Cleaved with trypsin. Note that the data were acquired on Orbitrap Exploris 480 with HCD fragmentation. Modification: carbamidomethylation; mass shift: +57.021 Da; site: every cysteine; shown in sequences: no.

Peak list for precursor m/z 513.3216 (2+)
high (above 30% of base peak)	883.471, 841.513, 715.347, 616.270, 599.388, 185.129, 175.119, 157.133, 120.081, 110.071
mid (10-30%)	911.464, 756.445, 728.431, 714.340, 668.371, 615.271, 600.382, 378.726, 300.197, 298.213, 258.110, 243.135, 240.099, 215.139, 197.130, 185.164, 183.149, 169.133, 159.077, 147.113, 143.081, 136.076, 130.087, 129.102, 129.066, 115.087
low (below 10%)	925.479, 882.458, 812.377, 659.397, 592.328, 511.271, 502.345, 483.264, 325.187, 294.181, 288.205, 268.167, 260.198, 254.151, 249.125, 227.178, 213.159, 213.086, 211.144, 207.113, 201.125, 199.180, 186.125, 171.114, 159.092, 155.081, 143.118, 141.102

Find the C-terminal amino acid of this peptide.
Arginine, i.e. R.

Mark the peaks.
| m/z | ion |
|---|---|
| 175.119 | y1 |
| 288.205 | y2 |
| 599.388 | y5 |
| 300.197 | y5²⁺ |
| 728.431 | y6 |
| 841.513 | y7 |
| 185.129 | b2 |
| 298.213 | b3 |
| 157.133 | a2 |

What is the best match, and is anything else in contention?
ALLEPTLIR
Confidence: confident

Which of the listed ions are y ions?
y1, y2, y5, y6 and y7.

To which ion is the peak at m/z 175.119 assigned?
The identity of the m/z 175.119 peak is y1: the last residue (R), charge 1+.

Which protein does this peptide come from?
Transcriptional regulator, GntR family (Rmet_5099, Q1LD18), residues 104 to 112.

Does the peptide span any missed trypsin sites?
None present.